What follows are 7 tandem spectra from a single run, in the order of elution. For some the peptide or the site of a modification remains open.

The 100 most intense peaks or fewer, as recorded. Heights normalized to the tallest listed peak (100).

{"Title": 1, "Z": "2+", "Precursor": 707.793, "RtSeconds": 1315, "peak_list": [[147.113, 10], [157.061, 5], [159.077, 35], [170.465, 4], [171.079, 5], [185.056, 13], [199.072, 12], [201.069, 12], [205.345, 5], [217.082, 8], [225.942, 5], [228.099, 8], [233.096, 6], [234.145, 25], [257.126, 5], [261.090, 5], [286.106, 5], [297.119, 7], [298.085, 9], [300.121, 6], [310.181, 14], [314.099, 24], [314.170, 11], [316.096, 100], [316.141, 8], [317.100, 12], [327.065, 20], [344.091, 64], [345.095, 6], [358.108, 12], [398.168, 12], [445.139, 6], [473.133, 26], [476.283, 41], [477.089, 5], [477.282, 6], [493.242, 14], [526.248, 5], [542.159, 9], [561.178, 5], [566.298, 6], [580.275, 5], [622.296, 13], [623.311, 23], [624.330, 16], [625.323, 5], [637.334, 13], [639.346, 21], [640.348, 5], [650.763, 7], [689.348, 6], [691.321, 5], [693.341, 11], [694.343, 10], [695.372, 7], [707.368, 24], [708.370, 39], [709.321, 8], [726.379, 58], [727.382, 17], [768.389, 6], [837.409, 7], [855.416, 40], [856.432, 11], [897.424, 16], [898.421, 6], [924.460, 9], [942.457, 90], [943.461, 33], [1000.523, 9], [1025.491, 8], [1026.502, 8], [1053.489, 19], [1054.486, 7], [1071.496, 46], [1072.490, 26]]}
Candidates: {"DC[+125.0477]ESESYK[+114.0429]SK": "90%"}
Peak identities: y1 (147.11), internal-ES-H2O (199.07), internal-ES (217.08), y2 (234.15), a2 (316.10), a2 M+1 (317.10), b2 (344.09), b2 M+1 (345.10), internal-C[+125.0477]E (358.11), a3 (445.14), b3 (473.13), y3 (476.28), y3 M+1 (477.28), internal-SYK[+114.0429] (493.24), b4-H2O (542.16), internal-SYK[+114.0429]S (580.28), y4 (639.35), y4 M+1 (640.35), y5 (726.38), y5 M+1 (727.38), y6-H2O (837.41), y6 (855.42), y7 (942.46), y7 M+1 (943.46), y8-H2O (1053.49), y8-H2O M+1 (1054.49), y8 (1071.50), y8 M+1 (1072.49)

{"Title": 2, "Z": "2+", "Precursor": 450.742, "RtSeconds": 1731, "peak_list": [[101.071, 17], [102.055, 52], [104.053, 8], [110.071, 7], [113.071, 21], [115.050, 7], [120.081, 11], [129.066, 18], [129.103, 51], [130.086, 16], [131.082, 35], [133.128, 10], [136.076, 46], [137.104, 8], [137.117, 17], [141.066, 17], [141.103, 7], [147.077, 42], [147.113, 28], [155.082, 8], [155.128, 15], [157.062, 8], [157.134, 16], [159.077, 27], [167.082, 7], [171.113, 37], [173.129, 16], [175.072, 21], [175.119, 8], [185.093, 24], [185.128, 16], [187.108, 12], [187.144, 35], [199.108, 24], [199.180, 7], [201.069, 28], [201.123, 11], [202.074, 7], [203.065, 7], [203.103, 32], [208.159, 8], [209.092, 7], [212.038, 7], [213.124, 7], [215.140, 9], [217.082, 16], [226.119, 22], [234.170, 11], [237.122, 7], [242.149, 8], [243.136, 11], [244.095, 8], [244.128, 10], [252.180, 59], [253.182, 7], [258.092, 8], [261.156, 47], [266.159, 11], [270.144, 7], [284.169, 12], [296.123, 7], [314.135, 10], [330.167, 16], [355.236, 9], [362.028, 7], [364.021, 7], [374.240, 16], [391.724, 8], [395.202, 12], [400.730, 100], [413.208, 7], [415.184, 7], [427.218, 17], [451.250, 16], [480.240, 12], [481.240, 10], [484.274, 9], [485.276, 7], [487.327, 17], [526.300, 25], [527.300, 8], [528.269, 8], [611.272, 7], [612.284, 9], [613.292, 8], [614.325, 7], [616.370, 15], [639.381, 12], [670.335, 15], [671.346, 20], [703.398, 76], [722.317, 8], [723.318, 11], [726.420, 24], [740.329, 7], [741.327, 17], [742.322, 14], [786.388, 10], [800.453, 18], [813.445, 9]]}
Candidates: {"SSSLIEHK": "90%"}
Mods: none | Formula: C38H65N11O14 | Theoretical neutral mass: 899.4712 Da | Share of listed intensity explained: 20% | Residues whose order the peaks leave open: none
Peak identities: imm. E (102.06), imm. H (110.07), y1-H2O (129.10), y1-NH3 (130.09), a2 (147.08), y1 (147.11), b2-H2O (157.06), b2 (175.07), b3-H2O (244.10), y2 (284.17), y3-H2O (395.20), y3 (413.21), y4 (526.30), y4 M+1 (527.30), y5 (639.38), y6 (726.42), y7 (813.45)

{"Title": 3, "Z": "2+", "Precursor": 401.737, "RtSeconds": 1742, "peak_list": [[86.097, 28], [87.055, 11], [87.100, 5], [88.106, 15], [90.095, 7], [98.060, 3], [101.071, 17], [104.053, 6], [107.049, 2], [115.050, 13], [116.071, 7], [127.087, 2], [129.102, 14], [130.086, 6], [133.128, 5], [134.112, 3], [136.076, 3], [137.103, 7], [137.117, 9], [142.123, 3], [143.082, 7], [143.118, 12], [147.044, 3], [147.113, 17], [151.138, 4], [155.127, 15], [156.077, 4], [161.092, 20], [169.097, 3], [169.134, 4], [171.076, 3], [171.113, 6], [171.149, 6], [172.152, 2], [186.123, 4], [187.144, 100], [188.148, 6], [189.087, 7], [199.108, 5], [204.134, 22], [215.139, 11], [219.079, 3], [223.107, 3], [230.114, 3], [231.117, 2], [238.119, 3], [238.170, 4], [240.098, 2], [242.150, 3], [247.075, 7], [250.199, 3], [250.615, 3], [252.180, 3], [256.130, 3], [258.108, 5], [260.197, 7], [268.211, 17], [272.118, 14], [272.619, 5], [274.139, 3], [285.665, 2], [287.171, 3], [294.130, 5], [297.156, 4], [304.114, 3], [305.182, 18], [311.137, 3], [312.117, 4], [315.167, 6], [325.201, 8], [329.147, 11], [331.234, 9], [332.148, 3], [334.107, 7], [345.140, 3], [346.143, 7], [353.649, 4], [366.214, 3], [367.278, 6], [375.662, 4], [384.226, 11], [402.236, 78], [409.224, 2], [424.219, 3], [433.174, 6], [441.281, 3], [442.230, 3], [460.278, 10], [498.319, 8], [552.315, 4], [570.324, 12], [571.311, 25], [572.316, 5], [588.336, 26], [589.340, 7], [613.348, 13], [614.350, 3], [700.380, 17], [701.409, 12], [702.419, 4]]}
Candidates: {"TLQEALK": "99%"}
Mods: none | Formula: C35H63N9O12 | Theoretical neutral mass: 801.4596 Da | Share of listed intensity explained: 37% | Residues whose order the peaks leave open: T1-L2
Peak identities: imm. L/I (86.10), imm. L/I M+1 (87.10), imm. Q (101.07), y1-H2O (129.10), y1-NH3 (130.09), y1 (147.11), a2 (187.14), a2 M+1 (188.15), b2 (215.14), y2 (260.20), y5-H2O++ (285.67), internal-QEA-H2O (311.14), internal-QEA (329.15), y3 (331.23), internal-LQEA (442.23), y4 (460.28), y5-H2O (570.32), y5-NH3 (571.31), y5-NH3 M+1 (572.32), y5 (588.34), y5 M+1 (589.34)

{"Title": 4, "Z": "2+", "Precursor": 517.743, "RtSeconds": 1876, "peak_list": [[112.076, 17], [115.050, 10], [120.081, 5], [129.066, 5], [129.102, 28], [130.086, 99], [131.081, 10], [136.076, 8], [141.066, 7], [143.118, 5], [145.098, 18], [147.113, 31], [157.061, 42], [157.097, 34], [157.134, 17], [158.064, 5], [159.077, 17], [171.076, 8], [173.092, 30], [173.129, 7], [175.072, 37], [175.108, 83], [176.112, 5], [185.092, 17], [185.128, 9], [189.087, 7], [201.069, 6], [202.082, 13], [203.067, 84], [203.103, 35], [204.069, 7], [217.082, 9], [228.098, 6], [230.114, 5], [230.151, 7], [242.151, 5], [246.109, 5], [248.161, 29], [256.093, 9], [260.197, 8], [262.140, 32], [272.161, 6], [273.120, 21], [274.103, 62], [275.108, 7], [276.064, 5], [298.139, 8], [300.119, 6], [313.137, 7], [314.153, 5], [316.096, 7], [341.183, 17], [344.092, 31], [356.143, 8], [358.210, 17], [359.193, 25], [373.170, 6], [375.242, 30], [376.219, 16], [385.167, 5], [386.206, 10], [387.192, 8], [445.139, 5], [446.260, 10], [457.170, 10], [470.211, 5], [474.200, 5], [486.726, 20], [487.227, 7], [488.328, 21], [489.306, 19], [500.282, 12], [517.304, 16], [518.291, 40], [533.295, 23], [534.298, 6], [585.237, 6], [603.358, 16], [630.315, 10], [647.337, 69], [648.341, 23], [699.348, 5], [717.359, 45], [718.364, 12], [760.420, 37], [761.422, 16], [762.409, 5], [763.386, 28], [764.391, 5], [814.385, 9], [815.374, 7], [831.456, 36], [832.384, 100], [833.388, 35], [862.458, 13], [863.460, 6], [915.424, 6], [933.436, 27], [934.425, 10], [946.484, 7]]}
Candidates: {"TTDC[+125.0477]LQTK": "90%"}
Peak identities: y1-H2O (129.10), y1-NH3 (130.09), y1 (147.11), a2 (175.11), a2 M+1 (176.11), b2-H2O (185.09), b2 (203.10), y2-H2O (230.15), y2 (248.16), b3-H2O (300.12), y3-H2O (358.21), y3-NH3 (359.19), y3 (376.22), internal-TDC[+125.0477] (445.14), internal-C[+125.0477]LQ (470.21), y4 (489.31), internal-DC[+125.0477]LQ (585.24), y5-H2O (699.35), y5 (717.36), y5 M+1 (718.36), y6-H2O (814.39), y6 (832.38), y6 M+1 (833.39), y7-H2O (915.42), y7 (933.44)
Likely co-fragmented peptide: SDALNSAIDK, 2+, precursor 517.26. Ions: b2 (203.07), y2 (262.14), b3 (274.10), y4 (446.26), y5 (533.30), y6 (647.34), y7 (760.42), y8 (831.46), y9 (946.48)

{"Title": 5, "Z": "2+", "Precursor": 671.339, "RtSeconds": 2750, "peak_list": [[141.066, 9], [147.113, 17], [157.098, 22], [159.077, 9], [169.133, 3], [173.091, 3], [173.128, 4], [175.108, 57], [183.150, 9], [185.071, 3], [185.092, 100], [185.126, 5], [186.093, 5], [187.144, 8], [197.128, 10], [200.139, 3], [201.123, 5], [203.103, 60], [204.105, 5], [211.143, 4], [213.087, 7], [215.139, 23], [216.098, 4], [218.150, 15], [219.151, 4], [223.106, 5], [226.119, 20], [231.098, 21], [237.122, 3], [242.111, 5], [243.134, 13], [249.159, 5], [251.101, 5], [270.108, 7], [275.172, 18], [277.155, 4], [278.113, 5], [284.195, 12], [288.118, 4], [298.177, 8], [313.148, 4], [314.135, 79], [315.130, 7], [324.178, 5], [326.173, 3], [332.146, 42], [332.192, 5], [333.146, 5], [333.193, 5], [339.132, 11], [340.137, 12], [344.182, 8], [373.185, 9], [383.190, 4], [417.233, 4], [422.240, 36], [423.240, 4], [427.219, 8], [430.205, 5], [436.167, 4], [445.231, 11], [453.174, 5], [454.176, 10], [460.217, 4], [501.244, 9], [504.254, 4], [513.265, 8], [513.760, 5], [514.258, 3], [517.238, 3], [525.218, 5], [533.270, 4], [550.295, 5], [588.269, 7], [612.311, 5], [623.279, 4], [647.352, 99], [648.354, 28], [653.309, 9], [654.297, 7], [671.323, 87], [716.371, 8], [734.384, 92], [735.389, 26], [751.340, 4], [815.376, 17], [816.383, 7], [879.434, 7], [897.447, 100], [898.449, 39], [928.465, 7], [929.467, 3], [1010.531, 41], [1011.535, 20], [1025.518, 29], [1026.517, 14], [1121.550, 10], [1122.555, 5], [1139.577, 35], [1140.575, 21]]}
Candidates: {"TTELYSPQFGAK": "99%"}
Mods: none | Formula: C61H92N14O20 | Theoretical neutral mass: 1340.6612 Da | Share of listed intensity explained: 71% | Residues whose order the peaks leave open: none
Peak identities: y1 (147.11), a2 (175.11), b2-H2O (185.09), y2-H2O (200.14), y2-NH3 (201.12), b2 (203.10), b2 M+1 (204.11), internal-TE-H2O (213.09), internal-EL-CO (215.14), y2 (218.15), internal-YS-CO (223.11), internal-PQ (226.12), internal-TE (231.10), internal-EL (243.13), internal-LY-CO (249.16), internal-YS (251.10), y3 (275.17), internal-LY (277.16), internal-SPQ (313.15), b3-H2O (314.14), y6++ (324.18), internal-TEL-H2O (326.17), b3 (332.15), b3 M+1 (333.15), internal-TEL (344.18), internal-PQF (373.19), a4 (417.23), y4 (422.24), y4 M+1 (423.24), b4-H2O (427.22), b4 (445.23), internal-SPQF (460.22), internal-PQFGA (501.24), y5-NH3 (533.27), y5 (550.30), y6 (647.35), y6 M+1 (648.35), y7-H2O (716.37), y7 (734.38), y7 M+1 (735.39), y8-H2O (879.43), y8 (897.45), y8 M+1 (898.45), y9 (1010.53), y9 M+1 (1011.54), y10 (1139.58), y10 M+1 (1140.58)

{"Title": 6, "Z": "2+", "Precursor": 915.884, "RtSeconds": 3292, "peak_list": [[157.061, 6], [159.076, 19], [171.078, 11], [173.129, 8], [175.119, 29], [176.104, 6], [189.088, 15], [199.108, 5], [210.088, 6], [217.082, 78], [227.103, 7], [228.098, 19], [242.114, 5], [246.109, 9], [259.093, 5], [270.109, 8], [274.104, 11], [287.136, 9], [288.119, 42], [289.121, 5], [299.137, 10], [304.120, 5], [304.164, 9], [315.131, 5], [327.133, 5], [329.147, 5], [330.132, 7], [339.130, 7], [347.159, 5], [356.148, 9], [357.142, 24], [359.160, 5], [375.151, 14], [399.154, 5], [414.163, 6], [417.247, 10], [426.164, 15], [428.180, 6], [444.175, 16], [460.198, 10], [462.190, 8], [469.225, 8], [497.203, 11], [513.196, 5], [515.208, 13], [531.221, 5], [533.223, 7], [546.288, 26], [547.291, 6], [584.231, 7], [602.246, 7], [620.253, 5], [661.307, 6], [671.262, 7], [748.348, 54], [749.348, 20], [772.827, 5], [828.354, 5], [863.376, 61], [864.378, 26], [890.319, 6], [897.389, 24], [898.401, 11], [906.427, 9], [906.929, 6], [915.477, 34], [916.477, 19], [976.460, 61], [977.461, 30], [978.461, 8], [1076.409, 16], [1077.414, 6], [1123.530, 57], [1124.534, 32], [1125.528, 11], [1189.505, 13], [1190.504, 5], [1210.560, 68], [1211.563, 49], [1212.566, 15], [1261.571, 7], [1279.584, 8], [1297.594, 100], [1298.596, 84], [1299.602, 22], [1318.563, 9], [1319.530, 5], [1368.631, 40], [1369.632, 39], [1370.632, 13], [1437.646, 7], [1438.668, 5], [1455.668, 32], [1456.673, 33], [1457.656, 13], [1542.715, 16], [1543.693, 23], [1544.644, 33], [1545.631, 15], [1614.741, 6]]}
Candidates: {"TGQPEELVSC[+125.0477]SDC[+125.0477]GR": "90%"}
Peak identities: b2 (159.08), y1 (175.12), b3-NH3 (270.11), b3 (287.14), y3 (460.20), y12++ (772.83), y13-NH3++ (828.35), y6 (890.32), y8 (1076.41), y8 M+1 (1077.41), y9 (1189.51), y9 M+1 (1190.50), y10 (1318.56), y12 (1544.64)
Likely co-fragmented peptide: TDASSASSFLDSDELER, 2+, precursor 915.41. Ions: b2 (217.08), b3 (288.12), y2 (304.16), b4 (375.15), y3 (417.25), b6 (533.22), y4 (546.29), b7 (620.25), y6 (748.35), y7 (863.38), y8 (976.46), y9 (1123.53), y10 (1210.56), y11 (1297.59), y12 (1368.63), y13 (1455.67)

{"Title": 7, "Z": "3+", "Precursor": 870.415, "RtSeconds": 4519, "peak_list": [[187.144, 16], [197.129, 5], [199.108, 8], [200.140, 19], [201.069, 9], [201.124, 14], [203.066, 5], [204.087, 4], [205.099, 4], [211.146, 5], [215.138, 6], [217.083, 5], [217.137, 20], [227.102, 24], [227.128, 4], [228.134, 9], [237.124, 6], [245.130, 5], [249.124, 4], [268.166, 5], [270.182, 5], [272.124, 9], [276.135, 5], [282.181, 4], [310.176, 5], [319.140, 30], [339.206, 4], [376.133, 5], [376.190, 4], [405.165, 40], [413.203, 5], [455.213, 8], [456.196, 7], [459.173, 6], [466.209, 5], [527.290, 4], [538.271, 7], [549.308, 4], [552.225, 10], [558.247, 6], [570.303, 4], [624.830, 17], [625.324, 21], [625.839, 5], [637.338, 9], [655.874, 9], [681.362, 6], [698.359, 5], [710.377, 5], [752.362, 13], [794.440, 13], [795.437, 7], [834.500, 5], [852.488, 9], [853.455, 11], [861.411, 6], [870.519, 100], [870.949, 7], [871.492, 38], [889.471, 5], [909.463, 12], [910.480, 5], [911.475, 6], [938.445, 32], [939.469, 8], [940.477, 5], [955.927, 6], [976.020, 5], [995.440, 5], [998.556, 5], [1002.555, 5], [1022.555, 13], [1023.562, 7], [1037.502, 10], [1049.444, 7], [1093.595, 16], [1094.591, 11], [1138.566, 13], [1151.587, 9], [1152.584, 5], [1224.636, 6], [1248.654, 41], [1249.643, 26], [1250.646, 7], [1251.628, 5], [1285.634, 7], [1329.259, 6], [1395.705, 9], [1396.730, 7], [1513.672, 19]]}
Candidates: {"IMQDFESDTFFPEIDLEK[GG]YK": "80%", "IMQDFESDTFFPEIDLEKYK[GG]": "5%"}
Peak identities (first sequence): a2 (217.14), b2 (245.13), y2 (310.18), internal-PEID (455.21), y9++ (624.83), y4 (681.36), y10++ (698.36), y5 (794.44), y5 M+1 (795.44), y6 (909.46), y7 (1022.56), y7 M+1 (1023.56), b9-H2O (1049.44), y8 (1151.59), y8 M+1 (1152.58), y9 (1248.65), y10 (1395.71)

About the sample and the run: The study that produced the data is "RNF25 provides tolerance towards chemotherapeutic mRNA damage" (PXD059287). The sample comes from Homo sapiens. Experimental condition: strain: HAP1; material: cells; dose: 5 µM; time: 4 hours; extract: diGly (ubiquitin remnant) peptide enrichment. The proteins had been digested by trypsin. Setup: Q Exactive Plus, HCD.